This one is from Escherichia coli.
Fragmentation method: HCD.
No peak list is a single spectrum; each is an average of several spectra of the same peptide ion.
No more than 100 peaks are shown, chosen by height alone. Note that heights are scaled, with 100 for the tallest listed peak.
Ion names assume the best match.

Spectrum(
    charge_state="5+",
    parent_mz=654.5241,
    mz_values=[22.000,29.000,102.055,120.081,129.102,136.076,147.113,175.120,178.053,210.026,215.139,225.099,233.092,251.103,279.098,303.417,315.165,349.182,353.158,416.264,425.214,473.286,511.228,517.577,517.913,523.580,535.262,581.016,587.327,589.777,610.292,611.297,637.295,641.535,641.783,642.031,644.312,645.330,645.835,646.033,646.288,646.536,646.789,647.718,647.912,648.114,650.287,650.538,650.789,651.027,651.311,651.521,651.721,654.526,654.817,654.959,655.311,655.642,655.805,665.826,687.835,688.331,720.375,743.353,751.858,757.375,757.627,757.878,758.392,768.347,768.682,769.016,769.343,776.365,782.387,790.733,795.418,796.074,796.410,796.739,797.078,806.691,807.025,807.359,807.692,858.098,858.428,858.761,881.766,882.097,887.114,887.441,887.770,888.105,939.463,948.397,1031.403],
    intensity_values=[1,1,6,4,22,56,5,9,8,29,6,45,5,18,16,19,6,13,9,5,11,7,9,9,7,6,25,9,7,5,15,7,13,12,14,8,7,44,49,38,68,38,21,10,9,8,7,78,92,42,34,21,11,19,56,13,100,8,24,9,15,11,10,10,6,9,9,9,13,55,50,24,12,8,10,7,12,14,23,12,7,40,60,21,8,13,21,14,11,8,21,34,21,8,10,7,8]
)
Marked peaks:
225.099,b2
887.441,y26+++ 13C
796.410,y23+++ 13C
887.114,y26+++
887.770,y26+++ 13C2
858.428,y25+++ 13C
654.526,prec^5
687.835,y14++
610.292,b6
796.074,y23+++
858.761,y25+++ 13C2
858.098,y25+++
796.739,y23+++ 13C2
688.331,y14++ 13C
743.353,y15-NH3++
939.463,b18-NH3++
353.158,b3
511.228,b5
175.120,y1
888.105,y26+++ 13C3
473.286,y5
587.327,y6
797.078,y23+++ 13C3
611.297,b6 13C
102.055,E immonium
751.858,y15++
416.264,y4
Call: SHQTGVSGENNSVRLSIQGGHLGHDNNGGIAR, probability 0.90
Mods: none
Theoretical neutral mass: 3267.5842 Da
Backbone bonds with an ion: 12 of 31
Order not shown by the fragments: S1-H2, T4-G5, G8-E9, N10-I17, G19-N26, G29-A31